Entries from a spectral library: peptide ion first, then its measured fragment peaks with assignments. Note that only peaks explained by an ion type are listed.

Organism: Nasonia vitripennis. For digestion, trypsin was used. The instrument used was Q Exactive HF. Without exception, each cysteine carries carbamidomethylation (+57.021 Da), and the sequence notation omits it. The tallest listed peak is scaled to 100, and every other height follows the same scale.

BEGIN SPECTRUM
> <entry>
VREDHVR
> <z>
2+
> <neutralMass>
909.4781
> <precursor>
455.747
# Mass  abundance  ion
72.082  47  immonium V
110.072  15  immonium H
175.120  100  y1
239.152  17  b2-NH3
319.159  16  b5++
411.244  97  y3
446.741  49  precursor-H2O++
447.235  59  precursor-NH3++
500.252  91  b4
637.311  22  b5
655.320  21  y5
END SPECTRUM
P(correct): 95%

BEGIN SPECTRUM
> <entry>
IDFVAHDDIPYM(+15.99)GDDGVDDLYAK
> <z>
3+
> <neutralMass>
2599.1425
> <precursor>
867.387
# Mass  abundance  ion
218.148  8  y2
229.118  5  b2
233.127  15  int PY-CO
261.122  14  int PY
381.209  13  y3
408.156  16  int PYM(+15.99)
439.152  4  int AHDD
481.202  4  int HDDI
494.296  12  y4
580.203  5  int PYM(+15.99)GD
609.321  6  y5
657.776  5  y12++
724.343  18  y6
787.835  29  y14++
798.373  18  b7
880.440  29  y8
913.401  59  b8
995.462  21  y9
1026.486  100  b9
1110.500  7  y10
1167.514  54  y11
1250.552  14  y12-CH4SO
1286.602  14  b11
1314.536  19  y12
1477.589  6  y13
END SPECTRUM
P(correct): 99%

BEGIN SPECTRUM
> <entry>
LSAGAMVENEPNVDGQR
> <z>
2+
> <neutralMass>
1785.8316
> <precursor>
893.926
# Mass  abundance  ion
175.119  8  y1
183.113  6  b2-H2O
200.103  4  int AGA
201.123  5  b2
216.098  7  int SAG
254.150  5  b3-H2O
260.106  6  int GAM
287.134  17  int SAGA
311.170  3  b4-H2O
329.181  5  b4
359.176  4  int GAMV
360.198  46  y3
372.224  8  a5
382.208  7  b5-H2O
400.220  11  b5
475.225  17  y4
503.266  4  a6
513.248  9  b6-H2O
531.259  9  b6
574.294  4  y5
612.320  5  b7-H2O
630.329  5  b7
688.336  5  y6
768.366  4  y7-NH3
785.389  100  y7
896.416  5  y8-H2O
914.430  23  y8
1002.454  5  b10
1011.445  4  y9-NH3
1028.473  47  y9
1139.506  12  y10-H2O
1157.517  82  y10
1239.555  3  y11-NH3
1256.585  55  y11
1387.626  34  y12
1458.669  7  y13
1515.687  8  y14
END SPECTRUM
P(correct): 99%